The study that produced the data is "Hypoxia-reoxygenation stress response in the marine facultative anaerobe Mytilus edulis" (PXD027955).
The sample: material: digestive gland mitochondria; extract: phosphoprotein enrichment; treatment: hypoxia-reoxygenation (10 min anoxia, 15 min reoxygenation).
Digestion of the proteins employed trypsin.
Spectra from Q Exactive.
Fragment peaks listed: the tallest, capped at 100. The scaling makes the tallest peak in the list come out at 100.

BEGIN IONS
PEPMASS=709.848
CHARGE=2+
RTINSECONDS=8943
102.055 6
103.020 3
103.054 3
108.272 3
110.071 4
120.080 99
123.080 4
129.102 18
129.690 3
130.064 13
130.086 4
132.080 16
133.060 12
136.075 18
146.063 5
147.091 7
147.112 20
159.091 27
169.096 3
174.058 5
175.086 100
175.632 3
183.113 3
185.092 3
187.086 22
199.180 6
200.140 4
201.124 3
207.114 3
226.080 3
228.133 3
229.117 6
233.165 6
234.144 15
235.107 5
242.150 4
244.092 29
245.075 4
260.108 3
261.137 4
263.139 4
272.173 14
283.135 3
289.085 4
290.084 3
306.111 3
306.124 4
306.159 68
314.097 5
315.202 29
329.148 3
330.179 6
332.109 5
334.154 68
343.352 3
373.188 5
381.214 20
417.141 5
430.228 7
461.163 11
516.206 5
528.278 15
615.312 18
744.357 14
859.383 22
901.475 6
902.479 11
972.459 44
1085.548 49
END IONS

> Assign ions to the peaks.
147.11 y1+; 234.14 y2+; 381.21 y3+; 528.28 y4+; 615.31 y5+; 744.36 y6+; 859.38 y7+; 972.46 y8+; 1085.55 y9+; 334.15 b2+; 129.10 y1-H2O+; 130.09 y1-NH3+; 306.16 a2+; 201.12 int(LD-CO); 207.11 int(SF-CO); 229.12 int(LD); 235.11 int(SF); 245.08 int(DE); 314.10 int(DES-H2O); 332.11 int(DES); 102.06 E immonium; 120.08 F immonium; 159.09 W immonium

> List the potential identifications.
1. FWLLDESFFSK [0.90]

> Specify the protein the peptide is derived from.
ALS2 (MEDL_15628, A0A8S3QYU3), residues 979 to 989; number of other genes with the same peptide: 1.

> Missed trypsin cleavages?
No missed sites.